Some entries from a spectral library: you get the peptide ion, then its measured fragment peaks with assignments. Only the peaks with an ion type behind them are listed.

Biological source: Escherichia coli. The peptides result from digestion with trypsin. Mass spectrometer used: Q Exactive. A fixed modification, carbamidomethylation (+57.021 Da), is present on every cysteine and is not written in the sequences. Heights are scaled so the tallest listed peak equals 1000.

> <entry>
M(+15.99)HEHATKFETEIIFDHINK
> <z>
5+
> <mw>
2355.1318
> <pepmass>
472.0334
#M/Z	Height	ion
120.081	654	imm F
129.102	805	y1-H2O
130.086	125	y1-NH3
147.113	156	y1
203.103	179	internal ET-CO
213.087	111	internal ET-H2O
221.103	222	b2-CH4SO
231.098	282	internal ET
256.153	170	y4++
261.155	280	y2
276.105	164	b4++
277.118	125	internal FE
285.102	149	b2
350.145	163	b3-CH4SO
366.178	145	internal DHI
374.240	196	y3
387.201	418	y6++
400.162	406	internal FDH
414.145	128	b3
443.743	475	y7++
500.284	124	y8++
511.299	322	y4
513.246	304	internal IFDH
564.251	116	b9++
605.774	158	b10-H2O++
626.327	474	y5
670.290	225	b11-H2O++
679.296	249	b11++
679.797	300	b11++ 13C
735.839	119	b12++
755.384	115	y6-H2O
756.372	131	y6-NH3
773.394	1000	y6
886.479	352	y7
END
Assignment confidence: 99%

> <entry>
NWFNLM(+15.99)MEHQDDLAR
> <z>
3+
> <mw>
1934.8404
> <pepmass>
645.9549
#M/Z	Height	ion
104.053	54	imm M
110.072	464	imm H
112.087	51	imm R-NH3
120.081	656	imm F
158.092	52	y1-NH3
159.092	874	imm W
175.119	385	y1
200.139	128	internal NL-CO
228.134	79	internal NL
246.156	92	y2
262.119	311	internal FN
273.134	1000	a2
283.119	58	b2-H2O
284.103	168	b2-NH3
301.130	278	b2
359.240	406	y3
427.709	94	y7++
448.199	119	b3
474.267	221	y4
557.753	53	y9++
589.295	152	y5
599.270	71	y10-CH4SO++
631.269	85	y10++
687.811	62	y11++
700.325	50	y6-NH3
712.833	61	y12-CH4SO++
717.353	190	y6
744.829	128	y12++
786.368	150	y13-CH4SO++
818.367	230	y13++
818.868	322	y13++ 13C
854.412	257	y7
983.453	166	y8
1114.494	128	y9
1197.528	156	y10-CH4SO
END
Assignment confidence: 98%